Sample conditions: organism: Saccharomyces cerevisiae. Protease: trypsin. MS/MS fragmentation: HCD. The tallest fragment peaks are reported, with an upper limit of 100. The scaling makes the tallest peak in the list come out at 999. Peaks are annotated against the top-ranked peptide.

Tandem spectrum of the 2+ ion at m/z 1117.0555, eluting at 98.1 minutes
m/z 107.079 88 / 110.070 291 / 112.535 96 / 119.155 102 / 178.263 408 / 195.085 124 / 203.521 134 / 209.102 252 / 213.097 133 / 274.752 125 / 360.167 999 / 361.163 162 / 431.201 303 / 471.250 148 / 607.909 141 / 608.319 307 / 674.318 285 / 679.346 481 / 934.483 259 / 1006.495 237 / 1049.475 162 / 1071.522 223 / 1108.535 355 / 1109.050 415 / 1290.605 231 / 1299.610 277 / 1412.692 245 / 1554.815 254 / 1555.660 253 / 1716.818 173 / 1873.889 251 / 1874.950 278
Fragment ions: y3 +HGF (360.167), y4 +A (431.201), y7 +SGV (674.318), y9 +LF (934.483), b4 (471.250), b5 +H (608.319), b6 +A (679.346), b9 +TYQ (1071.522), b11 +LD (1299.610), b12 +L (1412.692), parent-NH3^2 (1108.535), int HG (195.085), int HA (209.102), imm H (110.070)
ID: LKDNHATYQLDLFSGVAHGF
Reliability: strong
Could also be: nothing close
Calculated mass: 2232.0964 Da | Precursor error: +0.0 ppm | Intensity explained: 56% | Cleavages seen: 9 of 19 | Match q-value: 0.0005 | Observed mass: 2232.096 Da | Stretches of unproven order: L1-N4, T7-Q9, L10-D11, S14-V16, H18-F20